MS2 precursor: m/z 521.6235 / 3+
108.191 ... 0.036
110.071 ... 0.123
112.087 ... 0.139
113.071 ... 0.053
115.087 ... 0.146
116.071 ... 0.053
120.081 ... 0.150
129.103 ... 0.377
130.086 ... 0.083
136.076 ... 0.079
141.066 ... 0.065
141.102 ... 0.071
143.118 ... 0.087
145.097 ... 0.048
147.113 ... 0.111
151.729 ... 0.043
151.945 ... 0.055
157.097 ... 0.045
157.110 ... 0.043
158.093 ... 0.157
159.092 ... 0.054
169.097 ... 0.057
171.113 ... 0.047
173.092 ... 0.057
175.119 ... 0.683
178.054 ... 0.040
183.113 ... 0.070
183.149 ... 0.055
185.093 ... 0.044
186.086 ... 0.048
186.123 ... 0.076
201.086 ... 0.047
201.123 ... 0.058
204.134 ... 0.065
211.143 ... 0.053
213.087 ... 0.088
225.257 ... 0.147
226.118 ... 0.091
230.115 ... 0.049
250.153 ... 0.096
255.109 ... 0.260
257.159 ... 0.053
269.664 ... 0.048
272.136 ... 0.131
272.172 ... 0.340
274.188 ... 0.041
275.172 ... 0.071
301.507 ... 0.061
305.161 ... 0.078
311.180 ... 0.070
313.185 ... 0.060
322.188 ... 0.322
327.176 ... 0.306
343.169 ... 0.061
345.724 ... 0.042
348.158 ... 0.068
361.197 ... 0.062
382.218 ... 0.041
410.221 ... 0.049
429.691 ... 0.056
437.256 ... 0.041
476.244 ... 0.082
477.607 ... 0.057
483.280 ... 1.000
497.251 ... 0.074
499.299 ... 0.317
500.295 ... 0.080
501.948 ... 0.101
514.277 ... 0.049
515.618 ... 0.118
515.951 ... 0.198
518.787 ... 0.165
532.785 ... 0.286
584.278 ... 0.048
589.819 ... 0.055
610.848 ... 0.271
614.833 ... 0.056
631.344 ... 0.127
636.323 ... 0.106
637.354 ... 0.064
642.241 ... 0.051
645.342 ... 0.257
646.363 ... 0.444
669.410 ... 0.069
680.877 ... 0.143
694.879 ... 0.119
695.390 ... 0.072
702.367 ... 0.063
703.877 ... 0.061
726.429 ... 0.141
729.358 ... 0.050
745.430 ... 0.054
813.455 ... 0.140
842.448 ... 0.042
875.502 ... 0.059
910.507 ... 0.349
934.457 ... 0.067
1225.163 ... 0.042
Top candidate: DRAPGRPSGGLPQVR, secure, 99%
Mods: none | Molecular formula: C65H111N25O20 | Cleavages seen: 12 of 14 | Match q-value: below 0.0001 | Observed mass: 1561.849 Da
Ion assignments: y14+++ 483.280, y1 175.119, y13++ 646.363, y9 910.507, y4 499.299, b6++ 327.176, b11++ 532.785, y12++ 610.848, b2-NH3 255.109, b13++ 645.342, p-NH3+++ 515.951, y1-NH3 158.093, y7 726.429, y8 813.455, Imm-R-NH3 112.087, b2 272.136, b14++ 694.879, p-H2O+++ 515.618, b6-NH3 636.323, y4++ 250.153, int. PQ 226.118, int. GL-CO 143.118, b10++ 476.244, b5 497.251, int. AP-CO 141.102, y6 669.410, b10-NH3 934.457, y13-H2O++ 637.354, b3 343.169, int. AP 169.097, int. LP-CO 183.149, int. LP 211.143, y2-NH3 257.159, b8-H2O++ 410.221, int. GL 171.113, int. PS-CO 157.097, int. PS 185.093, y1-H2O 157.110, int. RAPG 382.218, y2 274.188

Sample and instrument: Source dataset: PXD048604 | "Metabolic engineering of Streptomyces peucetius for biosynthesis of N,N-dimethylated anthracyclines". The biological source of the sample is Streptomyces peucetius subsp. caesius. For digestion, trypsin was used. Instrument: Q Exactive HF (fragmentation by HCD).